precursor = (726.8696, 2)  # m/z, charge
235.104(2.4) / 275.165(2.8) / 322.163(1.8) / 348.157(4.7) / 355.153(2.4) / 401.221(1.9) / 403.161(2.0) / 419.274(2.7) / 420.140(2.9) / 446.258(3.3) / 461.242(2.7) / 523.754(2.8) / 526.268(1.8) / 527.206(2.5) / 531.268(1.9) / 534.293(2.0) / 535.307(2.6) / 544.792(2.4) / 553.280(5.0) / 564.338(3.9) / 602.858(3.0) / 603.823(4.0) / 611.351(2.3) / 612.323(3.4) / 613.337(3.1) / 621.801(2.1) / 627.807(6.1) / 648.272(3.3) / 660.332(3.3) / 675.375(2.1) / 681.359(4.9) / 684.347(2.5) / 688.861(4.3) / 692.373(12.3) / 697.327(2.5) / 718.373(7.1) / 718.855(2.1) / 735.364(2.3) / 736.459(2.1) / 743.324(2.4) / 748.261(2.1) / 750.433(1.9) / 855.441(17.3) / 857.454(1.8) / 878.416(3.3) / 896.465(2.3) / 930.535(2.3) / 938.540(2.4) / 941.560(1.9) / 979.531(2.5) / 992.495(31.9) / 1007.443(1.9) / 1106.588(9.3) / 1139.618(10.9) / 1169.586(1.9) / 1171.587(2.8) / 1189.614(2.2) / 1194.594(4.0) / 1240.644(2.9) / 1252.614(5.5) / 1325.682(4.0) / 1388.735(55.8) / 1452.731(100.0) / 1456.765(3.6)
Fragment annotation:
mz,ion
692.373,y5
855.441,y6 +Y
992.495,y7 +H
1252.614,y9 +M(ox)L
348.157,b3 +SLM(ox)
461.242,b4 +L
1452.731,precursor
Peptide: SLM(ox)LHYEFLQR, high
Elemental formula: C66H101N17O18S | Monoisotopic mass: 1451.7231 Da | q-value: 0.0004 | From protein: Complement component C8 beta chain (C8B, P07358) | Precursor neutral mass: 1451.725 Da

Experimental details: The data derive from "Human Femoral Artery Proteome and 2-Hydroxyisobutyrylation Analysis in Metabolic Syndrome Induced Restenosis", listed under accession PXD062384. Sample source (organism): Homo sapiens. Protein cleavage by trypsin. Recorded on timsTOF Pro. Multiply charged fragments may be listed at their singly charged m/z, since the data were charge-deconvoluted.